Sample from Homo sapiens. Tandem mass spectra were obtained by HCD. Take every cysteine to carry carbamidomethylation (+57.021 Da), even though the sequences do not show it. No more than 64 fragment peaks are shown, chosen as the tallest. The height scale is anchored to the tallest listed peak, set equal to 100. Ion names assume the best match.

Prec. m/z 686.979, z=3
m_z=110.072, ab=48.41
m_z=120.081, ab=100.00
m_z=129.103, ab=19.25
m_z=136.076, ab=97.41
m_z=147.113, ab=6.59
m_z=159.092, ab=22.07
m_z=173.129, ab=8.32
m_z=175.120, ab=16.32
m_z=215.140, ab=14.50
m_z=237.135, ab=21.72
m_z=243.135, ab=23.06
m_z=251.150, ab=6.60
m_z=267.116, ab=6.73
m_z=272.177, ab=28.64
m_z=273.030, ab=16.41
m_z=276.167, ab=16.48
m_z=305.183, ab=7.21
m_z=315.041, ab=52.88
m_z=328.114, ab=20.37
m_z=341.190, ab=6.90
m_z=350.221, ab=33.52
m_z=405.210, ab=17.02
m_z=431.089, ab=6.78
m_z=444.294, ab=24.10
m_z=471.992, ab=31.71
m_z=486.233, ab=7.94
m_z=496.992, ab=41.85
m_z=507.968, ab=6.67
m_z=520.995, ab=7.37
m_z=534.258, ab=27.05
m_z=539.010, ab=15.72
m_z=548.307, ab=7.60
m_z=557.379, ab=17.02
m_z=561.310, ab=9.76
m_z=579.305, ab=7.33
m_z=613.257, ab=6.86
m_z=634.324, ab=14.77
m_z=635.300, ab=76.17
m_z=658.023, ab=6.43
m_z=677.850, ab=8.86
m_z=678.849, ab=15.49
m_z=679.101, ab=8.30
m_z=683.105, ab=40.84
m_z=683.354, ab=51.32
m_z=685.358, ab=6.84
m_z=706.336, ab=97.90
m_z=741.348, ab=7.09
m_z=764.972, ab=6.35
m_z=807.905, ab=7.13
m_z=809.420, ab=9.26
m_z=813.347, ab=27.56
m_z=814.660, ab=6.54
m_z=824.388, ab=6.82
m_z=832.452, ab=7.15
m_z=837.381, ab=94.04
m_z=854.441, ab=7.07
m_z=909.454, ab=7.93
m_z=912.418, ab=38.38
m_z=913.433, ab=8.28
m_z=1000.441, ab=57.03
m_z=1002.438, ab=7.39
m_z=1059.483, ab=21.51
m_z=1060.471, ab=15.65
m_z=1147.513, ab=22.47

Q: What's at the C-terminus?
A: R = arginine.

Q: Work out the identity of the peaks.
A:
mz,ion
175.120,y1
276.167,y2
405.210,y3
534.258,y4
635.300,y5
706.336,y6
837.381,y7
1000.441,y8
1147.513,y9
486.233,b4
813.347,b7
912.418,b8
1059.483,b9
272.177,a2
328.114,int(PDD)
120.081,F immonium
136.076,Y immonium
159.092,W immonium

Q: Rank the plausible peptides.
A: WIDAPDDVFYMATEETR (prob. 99%)